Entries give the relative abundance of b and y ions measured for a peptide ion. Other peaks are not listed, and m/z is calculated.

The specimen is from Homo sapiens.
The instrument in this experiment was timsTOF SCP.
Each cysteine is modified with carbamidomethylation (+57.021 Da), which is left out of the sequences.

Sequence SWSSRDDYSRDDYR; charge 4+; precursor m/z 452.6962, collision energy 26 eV
- 274.119 / 0.181 b2
- 338.182 / 1.000 y2
- 406.188 / 0.294 y6++
- 448.183 / 0.201 b4
- 453.209 / 0.264 y3
- 487.720 / 0.302 y7++
- 499.204 / 0.168 b8++
- 545.233 / 0.271 y8++
- 568.236 / 0.178 y4
- 602.747 / 0.221 y9++
- 724.313 / 0.191 y11++
- 834.338 / 0.176 b7

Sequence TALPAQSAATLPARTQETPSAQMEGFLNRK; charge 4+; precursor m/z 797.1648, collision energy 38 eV
- 286.176 / 0.189 b3
- 339.208 / 0.606 y5++
- 383.229 / 0.716 b4
- 417.257 / 0.276 y3
- 454.266 / 0.882 b5
- 497.761 / 0.897 y8++
- 530.341 / 0.520 y4
- 582.325 / 0.677 b6
- 669.357 / 0.819 b7
- 689.351 / 0.527 y12++
- 734.431 / 0.945 y6
- 740.394 / 0.291 b8
- 863.473 / 0.662 y7
- 912.479 / 0.842 b10
- 1081.045 / 1.000 y19++
- 1096.569 / 0.409 b22++
- 1137.587 / 0.441 y20++

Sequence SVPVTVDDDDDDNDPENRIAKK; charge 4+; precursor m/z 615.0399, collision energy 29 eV
- 478.288 / 1.000 y8++
- 592.823 / 0.593 y10++
- 650.336 / 0.784 y11++
- 729.473 / 0.253 y6
- 765.363 / 0.734 y13++
- 822.877 / 0.568 y14++
- 937.904 / 0.389 y16++
- 987.438 / 0.790 y17++
- 1037.962 / 0.506 y18++

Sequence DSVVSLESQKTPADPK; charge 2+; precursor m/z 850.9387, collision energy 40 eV
- 244.166 / 1.000 y2
- 302.135 / 0.917 b3
- 359.193 / 0.587 y3
- 401.203 / 0.521 b4
- 488.235 / 0.785 b5
- 527.282 / 0.471 y5
- 601.319 / 0.455 b6
- 628.330 / 0.653 y6
- 730.362 / 0.769 b7
- 756.425 / 0.347 y7
- 971.516 / 0.636 y9
- 1073.547 / 0.529 b10
- 1100.558 / 0.273 y10
- 1174.595 / 0.347 b11
- 1457.712 / 0.479 b14

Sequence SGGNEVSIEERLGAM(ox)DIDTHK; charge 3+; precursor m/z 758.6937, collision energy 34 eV
- 385.219 / 0.751 y3
- 445.168 / 1.000 b5
- 544.236 / 0.510 b6
- 613.330 / 0.490 y5
- 631.268 / 0.529 b7
- 701.343 / 0.452 y12++
- 728.357 / 0.484 y6
- 744.352 / 0.146 b8
- 765.865 / 0.490 y13++
- 865.923 / 0.822 y15++
- 875.393 / 0.408 y7
- 915.457 / 0.783 y16++
- 1064.484 / 0.535 b20++

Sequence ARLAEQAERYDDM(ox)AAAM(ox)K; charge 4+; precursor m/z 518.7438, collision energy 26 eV
- 294.148 / 0.352 y2
- 365.185 / 0.360 y3
- 370.706 / 0.661 b7++
- 385.165 / 0.364 y7++
- 412.267 / 0.418 b4
- 436.222 / 0.686 y4
- 507.260 / 0.347 y5
- 541.309 / 0.314 b5
- 652.323 / 0.372 b11++
- 666.782 / 0.297 y11++
- 669.368 / 0.084 b6
- 702.300 / 0.619 y12++
- 709.837 / 1.000 b12++
- 740.405 / 0.347 b7
- 769.322 / 0.075 y7
- 783.354 / 0.636 b13++
- 884.349 / 0.268 y8
- 1047.412 / 0.264 y9